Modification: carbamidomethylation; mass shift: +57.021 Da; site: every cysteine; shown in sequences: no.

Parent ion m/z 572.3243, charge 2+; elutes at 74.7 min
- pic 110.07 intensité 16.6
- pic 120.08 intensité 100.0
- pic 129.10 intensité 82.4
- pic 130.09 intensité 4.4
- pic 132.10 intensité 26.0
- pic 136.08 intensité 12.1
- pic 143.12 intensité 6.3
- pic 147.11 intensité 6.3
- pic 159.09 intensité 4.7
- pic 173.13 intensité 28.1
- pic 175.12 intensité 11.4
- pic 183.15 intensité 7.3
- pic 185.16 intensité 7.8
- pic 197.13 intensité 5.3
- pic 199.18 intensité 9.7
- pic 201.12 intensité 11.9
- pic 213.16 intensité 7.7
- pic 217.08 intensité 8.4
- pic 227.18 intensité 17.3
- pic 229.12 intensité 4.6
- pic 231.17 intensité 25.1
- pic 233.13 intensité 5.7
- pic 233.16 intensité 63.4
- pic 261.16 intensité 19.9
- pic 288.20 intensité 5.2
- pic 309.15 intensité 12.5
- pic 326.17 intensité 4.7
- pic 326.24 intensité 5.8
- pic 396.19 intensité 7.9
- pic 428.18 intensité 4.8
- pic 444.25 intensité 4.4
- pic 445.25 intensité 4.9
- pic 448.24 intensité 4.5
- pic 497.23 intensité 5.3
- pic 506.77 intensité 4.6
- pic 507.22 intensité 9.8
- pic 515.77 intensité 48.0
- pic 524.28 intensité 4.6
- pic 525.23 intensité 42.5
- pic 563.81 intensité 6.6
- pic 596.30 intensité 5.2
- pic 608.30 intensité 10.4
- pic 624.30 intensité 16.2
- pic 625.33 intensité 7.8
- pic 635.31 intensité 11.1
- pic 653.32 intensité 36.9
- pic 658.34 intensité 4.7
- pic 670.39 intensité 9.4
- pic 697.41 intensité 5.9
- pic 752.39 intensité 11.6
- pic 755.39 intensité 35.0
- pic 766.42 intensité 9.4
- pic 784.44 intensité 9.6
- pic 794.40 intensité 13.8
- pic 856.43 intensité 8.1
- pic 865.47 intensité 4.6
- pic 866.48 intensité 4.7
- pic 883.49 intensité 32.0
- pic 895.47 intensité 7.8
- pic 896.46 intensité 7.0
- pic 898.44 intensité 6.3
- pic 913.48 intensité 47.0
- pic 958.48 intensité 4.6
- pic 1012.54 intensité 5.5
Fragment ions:
ion	m/z
immonium F	120.08
y1	132.10
int. EV-28	201.12
y2-18	213.16
int. SE	217.08
int. EV	229.12
y2	231.17
a2	233.16
b2	261.16
int. PPN	309.15
int. PPNS	396.19
int. PNSE	428.18
b8-18(2+)	448.24
int. PPNSE	525.23
precursor-17(2+)	563.81
int. PPNSEV	624.30
y6	658.34
b6	697.41
y7	755.39
b7-18	766.42
b7	784.44
y8-18	865.47
y8	883.49
b8-18	895.47
b8-17	896.46
b8	913.48
b9	1012.54
Peptide call: FLKPPNSEVL
Certainty: 0.99
Theoretical neutral mass: 1142.6336 Da
Error: +0.4 ppm
Share of listed intensity explained: 54%
Bonds covered: 7 of 9
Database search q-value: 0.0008
Protein match: Ketimine reductase mu-crystallin (CRYM, Q2KHX6)
Species: Bos taurus
Neutral mass: 1142.634 Da
Specificity: one end was not made by the enzyme
Residues whose order the peaks leave open: F1-L2, P5-N6

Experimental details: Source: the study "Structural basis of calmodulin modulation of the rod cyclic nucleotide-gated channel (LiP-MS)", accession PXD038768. The sample material stems from Bos taurus. Rod outer segments in LiP buffer, calmodulin titration, 5 min proteinase K or water, boiled, deoxycholate, TCEP/iodoacetamide, trypsin/Lys-C, C18 cleanup; Easy-nLC 1200 C18 120 min gradient, Orbitrap Exploris 480, 41-window DIA; pooled DDA for library. Sample conditions: material: rod outer segment membranes. Peptides were generated by digestion with trypsin. Mass spectrometer Orbitrap Exploris 480, fragmentation HCD.